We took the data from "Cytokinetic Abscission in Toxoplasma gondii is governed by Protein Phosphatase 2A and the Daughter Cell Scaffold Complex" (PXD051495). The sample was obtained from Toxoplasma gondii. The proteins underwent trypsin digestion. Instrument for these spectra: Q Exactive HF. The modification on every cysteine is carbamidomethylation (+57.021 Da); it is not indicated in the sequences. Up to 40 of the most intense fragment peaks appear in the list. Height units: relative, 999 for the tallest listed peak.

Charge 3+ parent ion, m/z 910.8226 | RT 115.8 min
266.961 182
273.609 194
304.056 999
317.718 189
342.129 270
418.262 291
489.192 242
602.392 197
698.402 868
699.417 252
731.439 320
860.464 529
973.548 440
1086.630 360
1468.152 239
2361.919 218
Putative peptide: KVEDLLPEDFSTQAALLEEALSIAK, 90%
Modifications: none; Calculated mass: 2729.4375 Da; Backbone bonds with an ion: 5 of 24; Protein: Uncharacterized protein (TGME49_273905, S8EZ09); Organism: Toxoplasma gondii
Fragment ions:
418.26	y4
860.46	y8
973.55	y9
1086.63	y10
698.40	b6
342.13	int(PED)
489.19	int(PEDF)